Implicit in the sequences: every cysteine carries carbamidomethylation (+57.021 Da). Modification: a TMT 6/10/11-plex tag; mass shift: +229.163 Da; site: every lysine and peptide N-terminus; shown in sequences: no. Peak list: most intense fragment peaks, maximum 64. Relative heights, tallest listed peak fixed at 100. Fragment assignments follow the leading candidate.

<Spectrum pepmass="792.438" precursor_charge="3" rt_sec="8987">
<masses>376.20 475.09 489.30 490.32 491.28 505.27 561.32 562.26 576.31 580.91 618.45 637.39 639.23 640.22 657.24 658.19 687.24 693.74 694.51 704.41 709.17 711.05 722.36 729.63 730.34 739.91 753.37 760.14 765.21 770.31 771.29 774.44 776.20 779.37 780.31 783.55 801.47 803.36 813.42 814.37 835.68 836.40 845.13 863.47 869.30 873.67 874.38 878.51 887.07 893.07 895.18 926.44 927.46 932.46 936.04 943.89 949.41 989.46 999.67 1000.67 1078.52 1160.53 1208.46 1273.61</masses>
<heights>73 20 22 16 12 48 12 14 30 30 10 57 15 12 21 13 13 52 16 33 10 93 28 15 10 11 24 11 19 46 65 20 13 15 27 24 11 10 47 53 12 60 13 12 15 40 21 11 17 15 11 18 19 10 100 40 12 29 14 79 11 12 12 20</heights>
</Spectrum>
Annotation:
mz,ion
376.20,y1
505.27,y2
576.31,y3
580.91,b9(2+)
637.39,b10(2+)
693.74,b11(2+)
704.41,y4
722.36,b12(2+)
774.44,b5
801.47,y13(2+)
803.36,y5
836.40,b14(2+)
932.46,y6
936.04,b16(2+)
989.46,y7
1000.67,b17(2+)
1160.53,b9
1273.61,b10
Best hit: STINESDIAILGEVQAEK
Assignment confidence: 0.90
Modifications: only the fixed ones | Formula: C97[13C]8H177N23[15N]2O36 | Matched intensity: 42% | Cleavages seen: 10 of 17 | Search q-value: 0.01 | Protein match: ABC-type organic anion transporter ABCA8 (ABCA8, O94911) | Residues: 794-811 | Precursor neutral mass: 2374.292 Da

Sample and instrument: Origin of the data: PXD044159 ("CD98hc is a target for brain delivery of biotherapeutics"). This sample is of Homo sapiens origin. Proteins were subjected to digestion with trypsin. Setup: Orbitrap Fusion, CID. Fragments were measured at unit resolution, so match them within 0.5 m/z.